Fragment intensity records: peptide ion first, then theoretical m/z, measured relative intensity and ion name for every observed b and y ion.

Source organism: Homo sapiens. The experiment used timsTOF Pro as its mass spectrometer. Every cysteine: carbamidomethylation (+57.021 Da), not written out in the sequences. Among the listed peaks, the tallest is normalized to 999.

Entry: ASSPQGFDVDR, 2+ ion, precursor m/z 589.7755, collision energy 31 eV
389.214; 322 y3
504.241; 516 y4
651.310; 400 y5
708.331; 999 y6
790.337; 455 b8
836.390; 539 y7
933.442; 705 y8
1020.474; 255 y9

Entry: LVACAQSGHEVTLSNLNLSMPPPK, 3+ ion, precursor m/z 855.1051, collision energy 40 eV
341.218; 692 y3
438.271; 235 y4
569.312; 678 y5
727.359; 735 b14²⁺
840.922; 400 b16²⁺
883.471; 485 y8
954.486; 942 b18²⁺
1025.025; 820 y19²⁺
1140.559; 621 y21²⁺
1176.078; 414 y22²⁺
1225.612; 999 y23²⁺
1253.594; 293 b12

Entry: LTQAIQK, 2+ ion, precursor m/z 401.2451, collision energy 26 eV
275.171; 420 y2
388.255; 411 y3
414.235; 388 b4
459.293; 518 y4
587.351; 322 y5
688.399; 999 y6

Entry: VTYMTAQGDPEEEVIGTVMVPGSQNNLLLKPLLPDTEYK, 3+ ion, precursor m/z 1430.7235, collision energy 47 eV
865.430; 703 y7
967.419; 429 b9
1070.586; 999 y19²⁺
1185.641; 577 y21²⁺
1193.514; 370 b11